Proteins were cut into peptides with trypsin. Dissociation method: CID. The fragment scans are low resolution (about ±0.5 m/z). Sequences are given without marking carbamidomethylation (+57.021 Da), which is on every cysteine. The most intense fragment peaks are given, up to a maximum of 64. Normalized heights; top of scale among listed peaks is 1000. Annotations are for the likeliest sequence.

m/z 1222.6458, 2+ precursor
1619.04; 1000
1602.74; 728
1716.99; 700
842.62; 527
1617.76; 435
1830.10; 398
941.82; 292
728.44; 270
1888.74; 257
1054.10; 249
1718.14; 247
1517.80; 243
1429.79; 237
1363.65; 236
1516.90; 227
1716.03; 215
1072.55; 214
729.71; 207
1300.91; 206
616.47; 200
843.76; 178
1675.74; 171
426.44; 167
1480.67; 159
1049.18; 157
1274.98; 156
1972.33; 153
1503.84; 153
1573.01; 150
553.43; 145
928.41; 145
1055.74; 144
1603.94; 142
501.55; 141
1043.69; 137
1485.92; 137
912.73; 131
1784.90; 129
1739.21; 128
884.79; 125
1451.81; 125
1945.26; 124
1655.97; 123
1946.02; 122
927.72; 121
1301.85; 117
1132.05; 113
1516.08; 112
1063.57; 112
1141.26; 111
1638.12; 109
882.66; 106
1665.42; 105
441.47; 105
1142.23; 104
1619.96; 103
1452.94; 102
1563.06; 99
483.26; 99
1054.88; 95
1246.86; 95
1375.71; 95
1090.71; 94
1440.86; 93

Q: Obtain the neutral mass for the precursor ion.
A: The m/z less the proton mass (1.00728), all multiplied by 2, is 2443.277 Da.

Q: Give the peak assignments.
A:
501.55 y4
616.47 y5 +D
729.71 y6 +L
842.62 y7 +L
941.82 y8 +V
1300.91 y11 +DML
1429.79 y12 +E
1516.90 y13 +S
1617.76 y14 +T
1716.99 y15 +V
1830.10 y16 +I
728.44 b7
928.41 b9 +VT
1503.84 b14
1602.74 b15 +V
1716.03 b16 +L
483.26 y4-H2O
843.76 y7 13C
1301.85 y11 13C
1517.80 y13 13C
1718.14 y15 13C

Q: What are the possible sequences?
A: DDEVVGIVTSEDMLVLLDQILK
Estimated probability: 99%
Also possible: none in contention

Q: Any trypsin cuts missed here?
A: No.

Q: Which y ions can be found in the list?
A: y4, y5, y6, y7, y8, y11, y12, y13, y14, y15 and y16.